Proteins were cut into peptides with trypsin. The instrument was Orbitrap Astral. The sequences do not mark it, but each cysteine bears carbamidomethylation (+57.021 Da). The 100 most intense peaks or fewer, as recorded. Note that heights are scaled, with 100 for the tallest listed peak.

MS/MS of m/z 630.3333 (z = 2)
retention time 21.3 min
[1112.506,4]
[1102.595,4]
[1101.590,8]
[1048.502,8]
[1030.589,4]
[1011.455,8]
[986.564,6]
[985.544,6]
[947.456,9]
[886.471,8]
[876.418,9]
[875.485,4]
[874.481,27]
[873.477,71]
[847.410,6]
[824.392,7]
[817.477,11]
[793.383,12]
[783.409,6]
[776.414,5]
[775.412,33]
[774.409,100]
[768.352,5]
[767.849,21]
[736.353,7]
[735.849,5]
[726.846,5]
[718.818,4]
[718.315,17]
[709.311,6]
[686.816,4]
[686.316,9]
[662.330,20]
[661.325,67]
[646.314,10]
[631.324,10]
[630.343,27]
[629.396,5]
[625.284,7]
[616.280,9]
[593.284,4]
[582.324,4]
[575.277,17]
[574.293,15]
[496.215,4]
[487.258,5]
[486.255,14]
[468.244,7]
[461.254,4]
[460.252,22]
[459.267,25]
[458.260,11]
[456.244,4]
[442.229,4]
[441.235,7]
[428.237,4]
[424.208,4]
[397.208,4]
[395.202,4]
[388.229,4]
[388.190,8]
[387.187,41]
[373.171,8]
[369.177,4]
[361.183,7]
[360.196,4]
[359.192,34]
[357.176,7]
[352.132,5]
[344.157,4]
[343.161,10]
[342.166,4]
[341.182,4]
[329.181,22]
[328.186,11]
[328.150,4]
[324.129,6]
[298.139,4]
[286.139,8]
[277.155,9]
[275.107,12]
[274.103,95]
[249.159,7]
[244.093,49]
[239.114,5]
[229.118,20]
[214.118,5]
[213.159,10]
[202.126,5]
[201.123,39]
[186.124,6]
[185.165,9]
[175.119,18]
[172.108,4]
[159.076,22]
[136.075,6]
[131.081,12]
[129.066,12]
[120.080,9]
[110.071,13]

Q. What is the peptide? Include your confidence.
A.
1. SADIVLSDANVR (99%)

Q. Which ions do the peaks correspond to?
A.
mz,ion
175.119,y1
388.229,y3
459.267,y4
574.293,y5
661.325,y6
774.409,y7
873.477,y8
986.564,y9
1101.590,y10
159.076,b2
274.103,b3
387.187,b4
486.255,b5
428.237,y8-H2O^2
369.177,b4-H2O
468.244,b5-H2O
131.081,a2
359.192,a4
458.260,a5
185.165,internal-IV-CO
186.124,internal-NV-CO
201.123,internal-LS
213.159,internal-IV
214.118,internal-NV
229.118,internal-DI
328.186,internal-DIV
202.126,internal-LS+i
275.107,b3+i
360.196,a4+i
388.190,b4+i
487.258,b5+i
662.330,y6+i
775.412,y7+i
776.414,y7+2i
874.481,y8+i
875.485,y8+2i
1102.595,y10+i

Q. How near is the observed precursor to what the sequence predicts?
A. A theoretical m/z of 630.3331 puts the error at +0.3 ppm.

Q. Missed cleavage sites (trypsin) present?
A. No missed cleavages.